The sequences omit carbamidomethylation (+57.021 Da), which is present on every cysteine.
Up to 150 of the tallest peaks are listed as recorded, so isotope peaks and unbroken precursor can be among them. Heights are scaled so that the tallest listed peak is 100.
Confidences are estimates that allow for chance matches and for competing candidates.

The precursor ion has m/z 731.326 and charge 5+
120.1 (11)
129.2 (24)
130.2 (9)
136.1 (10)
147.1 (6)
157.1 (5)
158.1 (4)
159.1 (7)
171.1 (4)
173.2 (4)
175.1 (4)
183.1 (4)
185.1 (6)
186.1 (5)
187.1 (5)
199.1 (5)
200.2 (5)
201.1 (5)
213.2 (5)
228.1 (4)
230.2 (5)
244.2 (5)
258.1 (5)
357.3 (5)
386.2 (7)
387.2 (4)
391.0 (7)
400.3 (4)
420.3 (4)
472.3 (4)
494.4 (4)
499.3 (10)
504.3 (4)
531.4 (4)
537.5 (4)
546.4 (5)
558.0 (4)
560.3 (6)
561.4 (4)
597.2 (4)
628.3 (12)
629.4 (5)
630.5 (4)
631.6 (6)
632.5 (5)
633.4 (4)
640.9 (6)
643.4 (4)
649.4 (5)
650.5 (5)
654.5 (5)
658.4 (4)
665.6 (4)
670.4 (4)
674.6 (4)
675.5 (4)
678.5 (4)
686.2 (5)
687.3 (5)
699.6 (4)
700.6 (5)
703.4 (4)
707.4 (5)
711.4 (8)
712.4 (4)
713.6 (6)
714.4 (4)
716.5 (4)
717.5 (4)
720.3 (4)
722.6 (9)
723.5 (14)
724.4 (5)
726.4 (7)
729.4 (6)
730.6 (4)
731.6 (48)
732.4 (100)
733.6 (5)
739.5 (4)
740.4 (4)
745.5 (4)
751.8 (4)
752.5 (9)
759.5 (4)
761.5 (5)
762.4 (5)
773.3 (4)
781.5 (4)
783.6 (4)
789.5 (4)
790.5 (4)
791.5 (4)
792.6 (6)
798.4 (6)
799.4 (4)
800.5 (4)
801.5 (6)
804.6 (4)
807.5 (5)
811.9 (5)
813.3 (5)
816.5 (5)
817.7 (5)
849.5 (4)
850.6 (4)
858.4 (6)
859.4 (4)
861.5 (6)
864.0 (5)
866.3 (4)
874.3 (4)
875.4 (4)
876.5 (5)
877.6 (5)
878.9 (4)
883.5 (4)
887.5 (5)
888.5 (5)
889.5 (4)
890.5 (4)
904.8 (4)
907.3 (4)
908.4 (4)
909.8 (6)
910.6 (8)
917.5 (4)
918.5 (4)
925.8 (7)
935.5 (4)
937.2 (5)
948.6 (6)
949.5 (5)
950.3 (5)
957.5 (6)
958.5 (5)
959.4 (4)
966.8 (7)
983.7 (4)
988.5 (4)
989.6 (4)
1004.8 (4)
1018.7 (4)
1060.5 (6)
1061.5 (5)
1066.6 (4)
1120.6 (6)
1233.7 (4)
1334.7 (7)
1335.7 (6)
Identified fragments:
m/z 147.1: y1 +K
m/z 420.3: y3 +WS
m/z 650.5: y5 +DD
m/z 707.4: y6 +G
m/z 966.8: y17 2+
m/z 136.1: b3 2+ +RGG
m/z 386.2: b4 +D
m/z 499.3: b5 +I
m/z 628.3: b6 +E
m/z 816.5: b8 +TS
m/z 887.5: b9 +A
m/z 129.2: a1 or y1-H2O
m/z 120.1: imm. F
m/z 159.1: imm. W
m/z 629.4: b6 13C
What it could be:
* RGGDIETSANAFSNDWISTKPTQDCHGGDDWSK, highly likely, 90%
Molecular formula: C153H226N46O57S | Explained intensity: 14% | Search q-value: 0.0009 | Protein: Uncharacterized protein (A0A913YQI2) | Protein's organism: Exaiptasia diaphana | Precursor neutral mass: 3651.594 Da | Residues whose order the peaks leave open: R1-G3, T7-S8, N10-W16, I17-G27, W31-S32

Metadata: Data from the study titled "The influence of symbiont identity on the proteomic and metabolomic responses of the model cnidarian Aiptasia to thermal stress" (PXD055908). Sample: Exaiptasia diaphana. Sample conditions: material: host tissue fraction (symbionts removed). Cleaved with trypsin. Spectra were acquired by HCD fragmentation; the instrument was Orbitrap Fusion Lumos. Fragment masses are of low resolution, good to about 0.5 m/z.